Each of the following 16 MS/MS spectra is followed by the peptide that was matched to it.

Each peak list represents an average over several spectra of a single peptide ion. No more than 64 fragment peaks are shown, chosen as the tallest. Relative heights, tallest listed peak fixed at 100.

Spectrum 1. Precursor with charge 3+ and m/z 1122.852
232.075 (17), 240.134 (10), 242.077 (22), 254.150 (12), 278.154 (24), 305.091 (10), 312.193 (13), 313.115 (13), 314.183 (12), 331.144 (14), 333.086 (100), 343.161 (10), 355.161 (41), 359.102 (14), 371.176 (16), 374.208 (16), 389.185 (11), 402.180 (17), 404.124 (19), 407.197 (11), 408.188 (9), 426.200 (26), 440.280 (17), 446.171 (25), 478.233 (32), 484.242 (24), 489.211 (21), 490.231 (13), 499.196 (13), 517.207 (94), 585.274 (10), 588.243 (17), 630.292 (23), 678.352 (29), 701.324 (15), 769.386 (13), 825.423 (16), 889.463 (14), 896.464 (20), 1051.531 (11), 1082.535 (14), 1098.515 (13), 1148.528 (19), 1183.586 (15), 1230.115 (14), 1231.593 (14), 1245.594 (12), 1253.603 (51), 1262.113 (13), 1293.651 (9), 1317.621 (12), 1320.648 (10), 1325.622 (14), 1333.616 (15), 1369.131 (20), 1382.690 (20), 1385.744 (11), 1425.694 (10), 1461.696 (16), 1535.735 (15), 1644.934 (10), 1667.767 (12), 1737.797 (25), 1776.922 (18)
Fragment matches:
  278.154 y2
  407.197 y3
  478.233 y4
  678.352 y6
  825.423 y7
  896.464 y8
  1082.535 y9
  1183.586 y10
  1320.648 y11
  1535.735 y13
  1737.797 y15
  1148.528 y20²⁺
  1253.603 y22²⁺
  1333.616 y23²⁺
  1369.131 y24²⁺
  1425.694 y25²⁺
  333.086 b3
  446.171 b4
  517.207 b5
  630.292 b6
  701.324 b7
  389.185 y3-H2O
  499.196 b5-H2O
  305.091 a3
  489.211 a5
  232.075 int(AC[+57.0215])
  312.193 int(PIT)
  331.144 int(GC[+57.0215]I)
  371.176 int(C[+57.0215]PI)
  402.180 int(GC[+57.0215]IA)
  484.242 int(PITGD)
Putative IDs:
1. DGC[+57.0215]IAIAC[+57.0215]PITGDWVAMTNHTWAFSIAEMK [secure, 99%]

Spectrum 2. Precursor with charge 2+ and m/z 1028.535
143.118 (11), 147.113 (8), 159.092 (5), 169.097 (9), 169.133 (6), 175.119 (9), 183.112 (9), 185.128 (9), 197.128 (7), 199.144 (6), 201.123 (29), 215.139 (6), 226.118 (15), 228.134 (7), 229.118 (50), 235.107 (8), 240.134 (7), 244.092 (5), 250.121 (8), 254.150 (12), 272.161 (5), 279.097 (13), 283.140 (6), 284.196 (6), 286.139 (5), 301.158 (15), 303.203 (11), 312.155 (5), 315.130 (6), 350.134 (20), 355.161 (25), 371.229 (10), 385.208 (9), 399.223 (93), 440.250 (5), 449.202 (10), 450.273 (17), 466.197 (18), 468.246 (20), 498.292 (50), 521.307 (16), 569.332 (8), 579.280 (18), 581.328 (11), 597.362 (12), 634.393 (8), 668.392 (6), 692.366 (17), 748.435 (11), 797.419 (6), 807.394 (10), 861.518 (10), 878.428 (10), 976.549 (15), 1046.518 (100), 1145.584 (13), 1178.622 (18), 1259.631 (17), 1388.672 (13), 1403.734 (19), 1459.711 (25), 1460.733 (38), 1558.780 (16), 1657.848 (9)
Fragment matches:
  147.113 y1
  250.121 y2
  466.197 y4
  579.280 y5
  692.366 y6
  807.394 y7
  878.428 y8
  1046.518 y10
  1145.584 y11
  1259.631 y12
  1388.672 y13
  1459.711 y14
  1558.780 y15
  1657.848 y16
  229.118 b2
  399.223 b4
  498.292 b5
  597.362 b6
  668.392 b7
  201.123 a2
  272.161 a3
  371.229 a4
  169.097 int(PA)
  169.133 int(VP-CO)
  185.128 int(IA)
  197.128 int(VP)
  199.144 int(VV)
  240.134 int(PAA)
  244.092 int(EN)
  284.196 int(IAV)
  315.130 int(AEN)
  355.161 int(PAAD)
  468.246 int(PAADI)
  581.328 int(PAADIL)
  1460.733 y14 13C
Putative IDs:
1. DIAVVVAENVPAADILSECK [secure, 99%]

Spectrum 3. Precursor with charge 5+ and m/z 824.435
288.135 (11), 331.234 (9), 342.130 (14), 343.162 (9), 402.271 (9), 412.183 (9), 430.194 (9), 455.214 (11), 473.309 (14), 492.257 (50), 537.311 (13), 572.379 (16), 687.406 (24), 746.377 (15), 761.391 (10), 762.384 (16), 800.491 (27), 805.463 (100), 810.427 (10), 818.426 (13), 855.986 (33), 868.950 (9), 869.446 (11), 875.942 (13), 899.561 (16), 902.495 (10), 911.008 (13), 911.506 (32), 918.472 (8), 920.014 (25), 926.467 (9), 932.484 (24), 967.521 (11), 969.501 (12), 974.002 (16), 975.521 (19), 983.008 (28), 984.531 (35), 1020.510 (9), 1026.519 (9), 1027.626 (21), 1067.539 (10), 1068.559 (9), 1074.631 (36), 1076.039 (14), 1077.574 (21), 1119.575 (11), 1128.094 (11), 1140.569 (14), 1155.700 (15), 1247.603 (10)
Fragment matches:
  331.234 y3
  402.271 y4
  473.309 y5
  572.379 y6
  687.406 y7
  800.491 y8
  899.561 y9
  1027.626 y10
  1155.700 y11
  805.463 y15²⁺
  537.311 y15³⁺
  855.986 y16²⁺
  920.014 y17²⁺
  984.531 y18²⁺
  1077.574 y19²⁺
  1128.094 y20²⁺
  343.162 b3
  430.194 b4
  1247.603 b11
  875.942 b15²⁺
  932.484 b16²⁺
  983.008 b17²⁺
  1076.039 b18²⁺
  1140.569 b19²⁺
  869.446 b22³⁺
  911.008 y17-H2O²⁺
  911.506 y17-NH3²⁺
  975.521 y18-H2O²⁺
  1068.559 y19-H2O²⁺
  1119.575 y20-NH3²⁺
  412.183 b4-H2O
  974.002 b17-H2O²⁺
  1067.539 b18-NH3²⁺
  288.135 int(TW)
  342.130 int(PDE)
  455.214 int(PDEL)
Putative IDs:
1. DINSLTSHLHEKDFLLTWEQTPDELKQVLDVAAALK [secure, 99%]

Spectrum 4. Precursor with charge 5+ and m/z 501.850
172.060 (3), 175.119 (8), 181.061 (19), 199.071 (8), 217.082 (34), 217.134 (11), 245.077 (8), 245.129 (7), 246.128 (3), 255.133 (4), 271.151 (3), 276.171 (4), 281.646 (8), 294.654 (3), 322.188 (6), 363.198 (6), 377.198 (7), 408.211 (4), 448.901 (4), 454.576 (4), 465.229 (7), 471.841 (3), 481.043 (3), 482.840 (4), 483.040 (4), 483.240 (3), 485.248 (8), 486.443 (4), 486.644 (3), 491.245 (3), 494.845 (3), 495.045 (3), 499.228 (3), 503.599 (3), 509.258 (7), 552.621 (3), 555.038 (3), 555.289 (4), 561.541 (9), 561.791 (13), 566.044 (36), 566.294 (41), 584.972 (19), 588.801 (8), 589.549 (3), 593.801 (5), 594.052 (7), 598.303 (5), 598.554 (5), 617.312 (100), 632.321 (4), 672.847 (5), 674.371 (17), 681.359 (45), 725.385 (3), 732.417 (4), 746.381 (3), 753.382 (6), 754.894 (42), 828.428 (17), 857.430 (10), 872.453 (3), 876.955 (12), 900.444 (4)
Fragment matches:
  175.119 y1
  322.188 y2
  485.248 y3
  632.321 y4
  857.430 y6
  588.801 y8²⁺
  617.312 y9²⁺
  681.359 y10²⁺
  454.576 y10³⁺
  754.894 y11²⁺
  503.599 y11³⁺
  828.428 y12²⁺
  552.621 y12³⁺
  876.955 y13²⁺
  584.972 y13³⁺
  245.077 b2
  499.228 b9²⁺
  672.847 y10-NH3²⁺
  746.381 y11-NH3²⁺
  217.082 a2
  217.134 int(PF-CO)
  245.129 int(PF)
  271.151 int(GGR)
  276.171 int(FK)
  377.198 int(GYR)
  408.211 int(GGRH)
  483.240 int(HTPF)
Putative IDs:
1. DEGGRHTPFFKGYRPQFYFR [secure, 99%]

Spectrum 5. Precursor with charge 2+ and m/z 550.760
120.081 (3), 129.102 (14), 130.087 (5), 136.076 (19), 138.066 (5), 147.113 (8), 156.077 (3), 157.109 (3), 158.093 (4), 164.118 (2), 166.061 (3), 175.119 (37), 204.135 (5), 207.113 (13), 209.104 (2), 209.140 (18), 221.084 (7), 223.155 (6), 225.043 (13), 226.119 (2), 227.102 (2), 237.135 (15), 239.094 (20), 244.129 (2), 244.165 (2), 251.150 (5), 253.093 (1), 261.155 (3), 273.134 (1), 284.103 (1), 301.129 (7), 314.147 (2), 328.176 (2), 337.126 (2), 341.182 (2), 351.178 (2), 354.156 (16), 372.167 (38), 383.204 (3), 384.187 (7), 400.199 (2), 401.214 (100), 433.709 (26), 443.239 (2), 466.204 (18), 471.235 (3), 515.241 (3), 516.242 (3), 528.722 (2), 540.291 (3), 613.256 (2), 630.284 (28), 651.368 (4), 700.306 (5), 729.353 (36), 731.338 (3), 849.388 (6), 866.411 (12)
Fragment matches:
  175.119 y1
  401.214 y3
  516.242 y4
  630.284 y5
  729.353 y6
  866.411 y7
  433.709 y7²⁺
  515.241 y8²⁺
  372.167 b3
  471.235 b4
  700.306 b6
  157.109 y1-H2O
  158.093 y1-NH3
  383.204 y3-H2O
  384.187 y3-NH3
  613.256 y5-NH3
  849.388 y7-NH3
  354.156 b3-H2O
  207.113 a2
  443.239 a4
  209.140 int(HV-CO)
  227.102 int(PE)
  237.135 int(HV)
  273.134 int(YH-CO)
  301.129 int(YH)
  351.178 int(HVN)
  400.199 int(YHV)
  466.204 int(HVND)
  136.076 immonium Y
Putative IDs:
1. AYHVNDPER [secure, 99%]

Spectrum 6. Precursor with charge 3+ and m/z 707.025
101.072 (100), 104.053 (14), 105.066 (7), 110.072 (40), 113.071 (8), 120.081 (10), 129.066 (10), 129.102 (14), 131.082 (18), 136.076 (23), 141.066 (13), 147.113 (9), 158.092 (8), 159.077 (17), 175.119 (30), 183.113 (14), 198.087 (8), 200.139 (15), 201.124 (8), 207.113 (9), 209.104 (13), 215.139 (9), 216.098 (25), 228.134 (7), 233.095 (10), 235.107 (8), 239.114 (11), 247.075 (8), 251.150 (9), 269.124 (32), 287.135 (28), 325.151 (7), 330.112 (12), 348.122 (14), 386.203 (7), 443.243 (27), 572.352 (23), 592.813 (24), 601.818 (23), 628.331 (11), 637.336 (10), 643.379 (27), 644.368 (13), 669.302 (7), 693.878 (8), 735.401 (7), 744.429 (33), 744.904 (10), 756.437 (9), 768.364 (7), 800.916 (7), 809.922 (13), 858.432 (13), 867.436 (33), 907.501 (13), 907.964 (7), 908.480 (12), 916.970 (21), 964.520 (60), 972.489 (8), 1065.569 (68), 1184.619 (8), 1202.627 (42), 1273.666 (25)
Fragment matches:
  175.119 y1
  572.352 y5
  744.429 y7
  907.501 y8
  964.520 y9
  1065.569 y10
  1202.627 y11
  601.818 y11²⁺
  1273.666 y12
  637.336 y12²⁺
  693.878 y13²⁺
  809.922 y15²⁺
  867.436 y16²⁺
  916.970 y17²⁺
  159.077 b2
  287.135 b3
  386.203 b4
  158.092 y1-NH3
  1184.619 y11-H2O
  592.813 y11-H2O²⁺
  628.331 y12-H2O²⁺
  735.401 y14-H2O²⁺
  800.916 y15-H2O²⁺
  858.432 y16-H2O²⁺
  907.964 y17-H2O²⁺
  972.489 y18-NH3²⁺
  141.066 b2-H2O
  269.124 b3-H2O
  131.082 a2
  129.066 int(AG)
  198.087 int(SQ-H2O)
  200.139 int(QV-CO)
  209.104 int(AH)
  215.139 int(TL)
  216.098 int(SQ)
  228.134 int(QV)
  233.095 int(MT)
  239.114 int(HT)
  247.075 int(DM)
  330.112 int(DMT-H2O)
  348.122 int(DMT)
  101.072 immonium Q
  104.053 immonium M
  110.072 immonium H
  136.076 immonium Y
  908.480 y17-H2O²⁺ 13C
Putative IDs:
1. ASQVDMTLAHTGYTAGQVLR [secure, 99%]

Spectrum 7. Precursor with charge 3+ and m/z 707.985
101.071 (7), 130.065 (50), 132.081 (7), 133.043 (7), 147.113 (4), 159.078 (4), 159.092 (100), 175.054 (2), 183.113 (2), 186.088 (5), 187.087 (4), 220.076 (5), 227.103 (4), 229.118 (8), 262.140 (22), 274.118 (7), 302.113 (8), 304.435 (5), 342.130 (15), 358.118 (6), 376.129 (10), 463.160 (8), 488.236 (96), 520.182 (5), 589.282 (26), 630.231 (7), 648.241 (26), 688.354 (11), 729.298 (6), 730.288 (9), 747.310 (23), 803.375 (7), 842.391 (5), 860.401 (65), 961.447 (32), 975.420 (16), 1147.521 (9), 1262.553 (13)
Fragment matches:
  147.113 y1
  262.140 y2
  488.236 y4
  589.282 y5
  688.354 y6
  803.375 y7
  961.447 y9
  1147.521 y10
  376.129 b3
  463.160 b4
  520.182 b5
  648.241 b6
  747.310 b7
  860.401 b8
  975.420 b9
  1262.553 b11
  187.087 y3-H2O²⁺
  358.118 b3-H2O
  630.231 b6-H2O
  729.298 b7-H2O
  730.288 b7-NH3
  842.391 b8-H2O
  133.043 a1
  220.076 a2
  159.078 int(TG)
  186.088 int(GQ)
  227.103 int(PE)
  229.118 int(LD)
  274.118 int(DW-CO)
  302.113 int(DW)
  342.130 int(PED)
  101.071 immonium Q
  159.092 immonium W
Putative IDs:
1. C[+57.0215]SQSGQVLDWTGDVTPEDK [secure, 99%]

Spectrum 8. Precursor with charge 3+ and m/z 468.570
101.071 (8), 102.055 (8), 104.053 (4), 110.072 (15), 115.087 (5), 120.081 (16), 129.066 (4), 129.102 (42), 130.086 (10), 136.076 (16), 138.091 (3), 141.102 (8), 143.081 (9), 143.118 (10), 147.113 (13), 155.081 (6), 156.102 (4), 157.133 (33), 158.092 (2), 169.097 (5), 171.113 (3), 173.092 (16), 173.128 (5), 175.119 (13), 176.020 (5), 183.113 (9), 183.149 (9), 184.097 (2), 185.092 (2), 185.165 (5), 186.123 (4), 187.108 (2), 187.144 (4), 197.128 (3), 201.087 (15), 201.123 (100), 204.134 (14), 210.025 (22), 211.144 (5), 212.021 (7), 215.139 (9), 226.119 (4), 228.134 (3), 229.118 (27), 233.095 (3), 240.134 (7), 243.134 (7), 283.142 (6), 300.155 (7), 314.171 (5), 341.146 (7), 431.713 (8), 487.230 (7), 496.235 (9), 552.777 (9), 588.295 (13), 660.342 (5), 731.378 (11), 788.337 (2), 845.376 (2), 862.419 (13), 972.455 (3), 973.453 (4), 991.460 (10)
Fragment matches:
  147.113 y1
  204.134 y2
  660.342 y6
  731.378 y7
  862.419 y8
  431.713 y8²⁺
  991.460 y9
  496.235 y9²⁺
  552.777 y10²⁺
  588.295 y11²⁺
  229.118 b2
  300.155 b3
  129.102 y1-H2O
  130.086 y1-NH3
  186.123 y2-H2O
  187.108 y2-NH3
  973.453 y9-H2O
  487.230 y9-H2O²⁺
  201.123 a2
  215.139 int(LE-CO)
  243.134 int(LE)
  314.171 int(ALE)
  102.055 immonium E
  104.053 immonium M
Putative IDs:
1. DLALEMANRGEGK [secure, 99%]

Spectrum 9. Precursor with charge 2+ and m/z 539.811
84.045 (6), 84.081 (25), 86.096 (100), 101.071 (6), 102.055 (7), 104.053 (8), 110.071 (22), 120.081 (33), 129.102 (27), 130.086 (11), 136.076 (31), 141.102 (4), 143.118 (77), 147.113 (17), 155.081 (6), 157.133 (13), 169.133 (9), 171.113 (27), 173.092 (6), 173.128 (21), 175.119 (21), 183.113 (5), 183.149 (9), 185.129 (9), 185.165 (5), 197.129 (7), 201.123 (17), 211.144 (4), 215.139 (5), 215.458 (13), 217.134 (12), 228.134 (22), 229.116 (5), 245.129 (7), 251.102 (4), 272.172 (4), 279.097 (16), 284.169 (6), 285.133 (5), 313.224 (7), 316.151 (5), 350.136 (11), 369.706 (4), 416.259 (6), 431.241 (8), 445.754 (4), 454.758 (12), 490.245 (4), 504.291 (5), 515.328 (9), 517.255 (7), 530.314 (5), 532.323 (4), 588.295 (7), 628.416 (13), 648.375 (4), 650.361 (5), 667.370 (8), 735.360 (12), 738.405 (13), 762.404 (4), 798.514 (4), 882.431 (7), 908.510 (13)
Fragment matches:
  147.113 y1
  284.169 y2
  431.241 y3
  530.314 y4
  667.370 y5
  738.405 y6
  369.706 y6²⁺
  908.510 y8
  454.758 y8²⁺
  504.291 y9²⁺
  171.113 b2
  228.134 b3
  129.102 y1-H2O
  130.086 y1-NH3
  143.118 a2
  157.133 int(IA-CO)
  185.129 int(IA)
  285.133 int(FH)
  84.081 immonium K-NH3
  86.096 immonium L/I
  110.071 immonium H
  120.081 immonium F
Putative IDs:
1. AVGIAHVFHK [secure, 99%]

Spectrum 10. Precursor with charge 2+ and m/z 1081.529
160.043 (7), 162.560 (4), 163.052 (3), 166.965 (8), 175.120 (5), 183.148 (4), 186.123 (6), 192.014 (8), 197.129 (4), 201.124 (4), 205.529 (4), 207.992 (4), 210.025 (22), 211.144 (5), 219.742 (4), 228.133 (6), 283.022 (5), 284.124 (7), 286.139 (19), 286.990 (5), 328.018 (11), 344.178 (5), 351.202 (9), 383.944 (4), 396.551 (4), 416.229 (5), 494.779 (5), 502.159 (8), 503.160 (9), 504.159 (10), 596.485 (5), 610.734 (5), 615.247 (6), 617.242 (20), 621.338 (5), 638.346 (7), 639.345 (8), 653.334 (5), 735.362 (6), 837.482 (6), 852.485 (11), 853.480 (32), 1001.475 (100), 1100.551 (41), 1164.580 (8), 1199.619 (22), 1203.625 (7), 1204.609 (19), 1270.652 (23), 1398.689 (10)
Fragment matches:
  175.120 y1
  416.229 y4
  1001.475 y9
  1100.551 y10
  1199.619 y11
  1270.652 y12
  1398.689 y13
  286.139 b3
  197.129 int(VP)
  201.124 int(IS)
Putative IDs:
1. DGIISN[+0.9840]YQAVVPSTWNSGPR [probable, 90%]

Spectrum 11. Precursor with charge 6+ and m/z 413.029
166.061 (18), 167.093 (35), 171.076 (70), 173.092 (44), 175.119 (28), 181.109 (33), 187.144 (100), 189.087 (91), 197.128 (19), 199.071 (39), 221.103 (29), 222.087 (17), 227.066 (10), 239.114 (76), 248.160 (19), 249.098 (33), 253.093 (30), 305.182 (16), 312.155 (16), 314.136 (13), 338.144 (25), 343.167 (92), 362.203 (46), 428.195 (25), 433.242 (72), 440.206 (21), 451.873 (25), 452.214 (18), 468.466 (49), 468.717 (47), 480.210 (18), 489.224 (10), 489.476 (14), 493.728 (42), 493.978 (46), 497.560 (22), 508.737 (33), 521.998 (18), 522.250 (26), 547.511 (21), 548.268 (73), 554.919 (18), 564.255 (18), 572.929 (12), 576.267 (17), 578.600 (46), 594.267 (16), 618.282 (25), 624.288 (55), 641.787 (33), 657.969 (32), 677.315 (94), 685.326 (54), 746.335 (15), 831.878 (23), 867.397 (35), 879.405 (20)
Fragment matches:
  248.160 y2
  305.182 y3
  362.203 y4
  433.242 y5
  548.268 y6
  685.326 y7
  343.167 y7²⁺
  879.405 y9
  440.206 y9²⁺
  508.737 y10²⁺
  641.787 y12²⁺
  428.195 y12³⁺
  451.873 y13³⁺
  497.560 y14³⁺
  831.878 y16²⁺
  554.919 y16³⁺
  867.397 y17²⁺
  578.600 y17³⁺
  624.288 y18³⁺
  657.969 y19³⁺
  173.092 b2
  564.255 y11-H2O²⁺
  221.103 int(TH-H2O)
  239.114 int(TH)
  253.093 int(HD)
  338.144 int(AHE)
  452.214 y13³⁺ 13C
Putative IDs:
1. ATDTLTHATAHAHEHGHHDAGGTK [secure, 99%]

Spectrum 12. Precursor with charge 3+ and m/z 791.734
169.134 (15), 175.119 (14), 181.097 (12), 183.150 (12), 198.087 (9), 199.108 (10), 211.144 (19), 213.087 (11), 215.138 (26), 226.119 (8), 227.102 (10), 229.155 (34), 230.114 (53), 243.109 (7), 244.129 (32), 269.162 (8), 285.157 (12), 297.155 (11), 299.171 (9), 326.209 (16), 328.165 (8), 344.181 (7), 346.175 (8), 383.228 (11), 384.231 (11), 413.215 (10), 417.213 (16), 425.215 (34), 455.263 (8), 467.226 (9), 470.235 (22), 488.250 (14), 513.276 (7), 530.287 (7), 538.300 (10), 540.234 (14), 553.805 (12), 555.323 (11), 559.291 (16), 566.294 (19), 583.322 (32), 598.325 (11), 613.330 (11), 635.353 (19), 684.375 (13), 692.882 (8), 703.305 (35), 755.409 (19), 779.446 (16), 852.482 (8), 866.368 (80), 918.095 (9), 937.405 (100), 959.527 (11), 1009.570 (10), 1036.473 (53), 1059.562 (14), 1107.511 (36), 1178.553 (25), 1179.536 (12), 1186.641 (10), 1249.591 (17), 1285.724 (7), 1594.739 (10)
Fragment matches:
  175.119 y1
  425.215 y3
  703.305 y5
  866.368 y6
  937.405 y7
  1036.473 y8
  1107.511 y9
  1178.553 y10
  1249.591 y11
  1594.739 y14
  299.171 b3
  413.215 b4
  470.235 b5
  583.322 b6
  779.446 b8
  566.294 b6-NH3
  959.527 b10-H2O
  555.323 a6
  181.097 int(PT-H2O)
  183.150 int(IP-CO)
  199.108 int(PT)
  211.144 int(IP)
  243.109 int(QN)
  285.157 int(NGI)
  328.165 int(PTF-H2O)
  346.175 int(PTF)
  417.213 int(PTFA)
  488.250 int(PTFAA)
  559.291 int(PTFAAA)
  613.330 int(PVPTFA)
  1179.536 y10 13C
Putative IDs:
1. AVQNGIPVPTFAAAVAYYDSYR [secure, 99%]

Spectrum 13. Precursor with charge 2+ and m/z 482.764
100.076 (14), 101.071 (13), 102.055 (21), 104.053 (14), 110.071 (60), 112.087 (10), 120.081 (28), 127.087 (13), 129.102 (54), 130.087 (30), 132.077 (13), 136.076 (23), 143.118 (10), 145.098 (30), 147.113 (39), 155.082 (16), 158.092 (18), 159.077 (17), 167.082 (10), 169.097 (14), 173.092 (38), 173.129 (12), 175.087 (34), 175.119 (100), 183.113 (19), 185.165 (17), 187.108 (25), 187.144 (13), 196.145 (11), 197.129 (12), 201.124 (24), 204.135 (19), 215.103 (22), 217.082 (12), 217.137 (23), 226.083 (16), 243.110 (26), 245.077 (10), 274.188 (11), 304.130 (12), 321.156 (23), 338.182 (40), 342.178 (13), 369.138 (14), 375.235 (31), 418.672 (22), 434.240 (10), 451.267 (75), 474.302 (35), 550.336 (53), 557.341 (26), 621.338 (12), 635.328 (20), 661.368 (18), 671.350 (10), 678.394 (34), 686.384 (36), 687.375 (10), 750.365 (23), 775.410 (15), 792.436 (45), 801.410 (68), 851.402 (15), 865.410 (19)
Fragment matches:
  175.119 y1
  338.182 y2
  451.267 y3
  550.336 y4
  678.394 y5
  792.436 y6
  173.092 b2
  158.092 y1-NH3
  321.156 y2-NH3
  434.240 y3-NH3
  661.368 y5-NH3
  775.410 y6-NH3
  155.082 b2-H2O
  145.098 a2
  342.178 int(NQV)
  101.071 immonium Q
  112.087 immonium R-NH3
  136.076 immonium Y
Putative IDs:
1. ATNQVIYR [secure, 99%]

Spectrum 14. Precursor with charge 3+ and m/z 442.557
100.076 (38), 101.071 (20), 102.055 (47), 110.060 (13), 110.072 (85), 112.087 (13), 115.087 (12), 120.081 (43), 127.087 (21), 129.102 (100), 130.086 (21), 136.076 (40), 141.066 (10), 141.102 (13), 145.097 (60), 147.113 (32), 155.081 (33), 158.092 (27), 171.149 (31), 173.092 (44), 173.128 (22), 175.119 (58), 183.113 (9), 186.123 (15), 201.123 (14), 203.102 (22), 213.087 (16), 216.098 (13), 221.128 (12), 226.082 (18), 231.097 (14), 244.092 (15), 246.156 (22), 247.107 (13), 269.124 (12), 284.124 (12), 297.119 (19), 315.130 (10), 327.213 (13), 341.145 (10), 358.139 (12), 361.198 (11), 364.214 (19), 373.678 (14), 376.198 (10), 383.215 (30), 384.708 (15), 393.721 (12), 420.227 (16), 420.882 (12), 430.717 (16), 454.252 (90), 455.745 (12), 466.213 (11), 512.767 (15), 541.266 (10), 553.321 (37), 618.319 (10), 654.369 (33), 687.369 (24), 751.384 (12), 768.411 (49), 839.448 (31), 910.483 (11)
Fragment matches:
  175.119 y1
  246.156 y2
  383.215 y3
  454.252 y4
  553.321 y5
  654.369 y6
  768.411 y7
  384.708 y7²⁺
  839.448 y8
  420.227 y8²⁺
  910.483 y9
  455.745 y9²⁺
  512.767 y10²⁺
  173.092 b2
  158.092 y1-NH3
  751.384 y7-NH3
  376.198 y7-NH3²⁺
  155.081 b2-H2O
  284.124 b3-H2O
  145.097 a2
  173.128 int(TV-CO)
  183.113 int(TV-H2O)
  201.123 int(TV)
  203.102 int(TE-CO)
  213.087 int(TE-H2O)
  216.098 int(NT)
  226.082 int(EN-H2O)
  231.097 int(TE)
  244.092 int(EN)
  297.119 int(ENA-H2O)
  315.130 int(ENA)
  102.055 immonium E
  110.072 immonium H
  112.087 immonium R-NH3
Putative IDs:
1. ATENAANTVAHAR [secure, 99%]

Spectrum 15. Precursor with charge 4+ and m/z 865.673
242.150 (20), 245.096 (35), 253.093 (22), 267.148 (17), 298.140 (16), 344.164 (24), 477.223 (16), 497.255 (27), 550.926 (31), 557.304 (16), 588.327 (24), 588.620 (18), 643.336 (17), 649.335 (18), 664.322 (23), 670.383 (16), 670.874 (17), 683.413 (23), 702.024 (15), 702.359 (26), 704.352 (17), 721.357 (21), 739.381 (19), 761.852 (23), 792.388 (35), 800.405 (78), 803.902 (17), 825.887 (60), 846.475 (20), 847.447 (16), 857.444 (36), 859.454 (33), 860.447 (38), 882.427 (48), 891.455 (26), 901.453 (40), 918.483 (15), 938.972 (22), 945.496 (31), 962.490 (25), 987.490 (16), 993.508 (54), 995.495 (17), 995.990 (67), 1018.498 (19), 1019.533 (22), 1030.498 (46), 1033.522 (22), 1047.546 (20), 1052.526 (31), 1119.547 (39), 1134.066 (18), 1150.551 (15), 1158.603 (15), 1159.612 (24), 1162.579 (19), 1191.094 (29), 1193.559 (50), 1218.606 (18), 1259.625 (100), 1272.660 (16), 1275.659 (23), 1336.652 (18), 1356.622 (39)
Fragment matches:
  588.327 y4
  800.405 y6
  901.453 y7
  1030.498 y8
  1193.559 y9
  1356.622 y10
  253.093 b2
  761.852 b14²⁺
  825.887 b15²⁺
  550.926 b15³⁺
  882.427 b16²⁺
  588.620 b16³⁺
  938.972 b17²⁺
  995.990 b18²⁺
  1052.526 b19²⁺
  702.024 b19³⁺
  1134.066 b20²⁺
  702.359 b19³⁺ 13C
Putative IDs:
1. DHLNTLGGEHHDPVQLLNIYYETPDNWLR [probable, 90%]

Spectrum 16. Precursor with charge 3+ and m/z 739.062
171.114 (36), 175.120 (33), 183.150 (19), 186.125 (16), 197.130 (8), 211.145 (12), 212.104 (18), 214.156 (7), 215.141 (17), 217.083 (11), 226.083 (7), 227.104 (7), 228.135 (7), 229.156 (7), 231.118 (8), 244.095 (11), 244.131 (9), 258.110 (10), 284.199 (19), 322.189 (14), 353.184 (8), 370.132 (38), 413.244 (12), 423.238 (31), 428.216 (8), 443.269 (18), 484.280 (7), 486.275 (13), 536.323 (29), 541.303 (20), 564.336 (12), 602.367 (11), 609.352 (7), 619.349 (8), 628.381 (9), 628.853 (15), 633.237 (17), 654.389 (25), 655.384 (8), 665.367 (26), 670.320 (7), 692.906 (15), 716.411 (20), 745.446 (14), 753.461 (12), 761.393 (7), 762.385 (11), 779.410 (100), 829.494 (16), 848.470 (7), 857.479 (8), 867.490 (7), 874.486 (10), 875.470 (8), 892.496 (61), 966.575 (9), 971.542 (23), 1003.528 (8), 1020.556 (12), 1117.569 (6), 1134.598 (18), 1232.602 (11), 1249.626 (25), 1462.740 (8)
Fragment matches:
  175.120 y1
  322.189 y2
  423.238 y3
  536.323 y4
  665.367 y5
  779.410 y6
  892.496 y7
  1020.556 y8
  1134.598 y9
  1249.626 y10
  1462.740 y12
  171.114 b2
  284.199 b3
  413.244 b4
  541.303 b5
  654.389 b6
  753.461 b7
  966.575 b9
  761.393 y6-H2O
  762.385 y6-NH3
  874.486 y7-H2O
  875.470 y7-NH3
  1003.528 y8-NH3
  1117.569 y9-NH3
  1232.602 y10-NH3
  197.130 int(LT-H2O)
  215.141 int(LT)
  226.083 int(NE-H2O)
  228.135 int(LN)
  244.095 int(NE)
  258.110 int(EQ)
  428.216 int(VNVD)
  484.280 int(LEQI)
  655.384 b6 13C
Putative IDs:
1. AVLEQIVNVDNQLNELTFR [secure, 99%]

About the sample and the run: Source organism: Escherichia coli. Note that fragmentation was by HCD.